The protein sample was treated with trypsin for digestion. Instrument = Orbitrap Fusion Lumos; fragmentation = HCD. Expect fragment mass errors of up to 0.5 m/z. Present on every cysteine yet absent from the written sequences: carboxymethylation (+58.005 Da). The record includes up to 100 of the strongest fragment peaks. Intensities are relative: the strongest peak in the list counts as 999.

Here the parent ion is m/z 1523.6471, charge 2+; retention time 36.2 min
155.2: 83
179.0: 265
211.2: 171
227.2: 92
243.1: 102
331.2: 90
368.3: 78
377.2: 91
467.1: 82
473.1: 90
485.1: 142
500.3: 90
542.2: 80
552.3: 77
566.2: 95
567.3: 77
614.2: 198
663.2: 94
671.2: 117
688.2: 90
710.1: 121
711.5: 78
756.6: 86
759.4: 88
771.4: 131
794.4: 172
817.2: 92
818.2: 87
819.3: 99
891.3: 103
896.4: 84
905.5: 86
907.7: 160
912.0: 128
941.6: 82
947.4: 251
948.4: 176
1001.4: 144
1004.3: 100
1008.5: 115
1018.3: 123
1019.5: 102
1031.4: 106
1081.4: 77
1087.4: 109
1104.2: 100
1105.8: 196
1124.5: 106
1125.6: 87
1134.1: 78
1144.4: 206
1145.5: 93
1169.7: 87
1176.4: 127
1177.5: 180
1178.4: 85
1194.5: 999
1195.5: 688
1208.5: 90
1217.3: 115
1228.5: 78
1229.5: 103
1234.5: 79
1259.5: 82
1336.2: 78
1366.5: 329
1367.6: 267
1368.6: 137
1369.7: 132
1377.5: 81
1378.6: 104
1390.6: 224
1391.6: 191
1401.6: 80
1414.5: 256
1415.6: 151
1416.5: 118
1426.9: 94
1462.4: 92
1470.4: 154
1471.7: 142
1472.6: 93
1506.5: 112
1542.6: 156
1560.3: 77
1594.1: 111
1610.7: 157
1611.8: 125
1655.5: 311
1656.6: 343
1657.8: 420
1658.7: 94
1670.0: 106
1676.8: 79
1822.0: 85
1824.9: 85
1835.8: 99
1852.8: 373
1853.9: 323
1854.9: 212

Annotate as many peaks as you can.
y4 377.2, y11 1194.5, y13 1390.6, b2 243.1, b5 566.2, b7 794.4, b9 1008.5, b13 2+ 771.4, b14 1656.6, b16 1852.8, b16-NH3 1835.8, y11 iso1 1195.5, y13 iso1 1391.6, b14 iso1 1657.8, b16 iso1 1853.9

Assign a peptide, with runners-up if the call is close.
1. NKPPEIDITCWDADPVPEEEEGFEGGD (confidence 99%)

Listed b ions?
b2, b5, b7, b9, b13, b14 and b16.

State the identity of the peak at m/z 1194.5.
You are looking at y11 at m/z 1194.5, which corresponds to the last 11 residues (PEEEEGFEGGD), charge 1+.

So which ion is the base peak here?
You are looking at y11 at m/z 1194.5, which corresponds to the last 11 residues (PEEEEGFEGGD), charge 1+.